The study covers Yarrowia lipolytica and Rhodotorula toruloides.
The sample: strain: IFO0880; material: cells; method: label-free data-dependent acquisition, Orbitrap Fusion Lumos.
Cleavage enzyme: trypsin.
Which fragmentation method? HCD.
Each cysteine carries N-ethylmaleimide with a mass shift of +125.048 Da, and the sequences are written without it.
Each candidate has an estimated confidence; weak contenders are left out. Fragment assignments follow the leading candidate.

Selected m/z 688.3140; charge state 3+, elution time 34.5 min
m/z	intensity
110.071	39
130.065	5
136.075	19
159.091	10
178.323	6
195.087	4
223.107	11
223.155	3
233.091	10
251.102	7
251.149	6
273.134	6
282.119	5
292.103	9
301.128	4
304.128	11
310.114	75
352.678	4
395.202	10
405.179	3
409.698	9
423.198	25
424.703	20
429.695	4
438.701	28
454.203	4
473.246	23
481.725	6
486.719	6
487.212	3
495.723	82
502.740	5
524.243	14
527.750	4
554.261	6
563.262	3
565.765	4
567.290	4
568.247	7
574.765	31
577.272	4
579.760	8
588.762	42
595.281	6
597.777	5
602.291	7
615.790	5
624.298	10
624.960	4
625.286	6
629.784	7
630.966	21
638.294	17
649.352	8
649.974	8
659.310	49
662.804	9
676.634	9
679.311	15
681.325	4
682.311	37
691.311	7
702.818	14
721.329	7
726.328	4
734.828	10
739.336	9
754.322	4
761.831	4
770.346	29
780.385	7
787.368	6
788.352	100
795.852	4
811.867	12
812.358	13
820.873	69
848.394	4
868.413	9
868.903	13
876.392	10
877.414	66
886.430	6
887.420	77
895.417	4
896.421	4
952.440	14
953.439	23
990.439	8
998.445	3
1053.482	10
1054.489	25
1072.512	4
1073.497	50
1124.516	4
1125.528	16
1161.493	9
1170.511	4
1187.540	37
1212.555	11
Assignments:
y5	473.246
y6 +Q(+0.98)	602.291
y7 +G	659.310
y8 +E	788.352
y9 +V	887.420
y10 +W	1073.497
y11 +N	1187.540
y12 2+ +H	662.804
y13 2+ +G	691.311
y14 2+ +S	734.828
y15 2+ +A	770.346
y16 2+ +T	820.873
y17 2+ +L	877.414
y18 3+ +H	630.966
y19 3+ +G	649.974
b3 +DGH	310.114
b4 +L	423.198
b5 +T	524.243
b6 +A	595.281
b7 +S	682.311
b8 +G	739.336
b9 +H	876.392
b9 2+	438.701
b10 +N	990.439
b10 2+	495.723
b11 2+ +W	588.762
b12 2+ +V	638.294
b13 2+ +E	702.818
b15 2+ +GQ(+0.98)	795.852
y11-NH3	1170.511
y15-NH3 2+	761.831
y16-H2O 2+	811.867
y16-NH3 2+	812.358
y17-H2O 2+	868.413
y17-NH3 2+	868.903
b3-H2O	292.103
b6-H2O	577.272
b8-H2O	721.329
b9-H2O 2+	429.695
b10-H2O 2+	486.719
b10-NH3 2+	487.212
b11-H2O 2+	579.760
b12-NH3 2+	629.784
a3	282.119
a4	395.202
a6	567.290
a9	848.394
int GH	195.087
int HL-CO	223.155
int HL	251.149
int NW-CO	273.134
int NW	301.128
immonium H	110.071
immonium W	159.091
Top candidate: DGHLTASGHNWVEGQ(+0.98)GSGPR, near certain
Formula: C86H127N29O31
Calculated mass: 2061.9253 Da
Precursor error: -2.5 ppm
Intensity explained: 74%
Backbone bonds with an ion: 15 of 19
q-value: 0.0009
Measured neutral mass: 2061.920 Da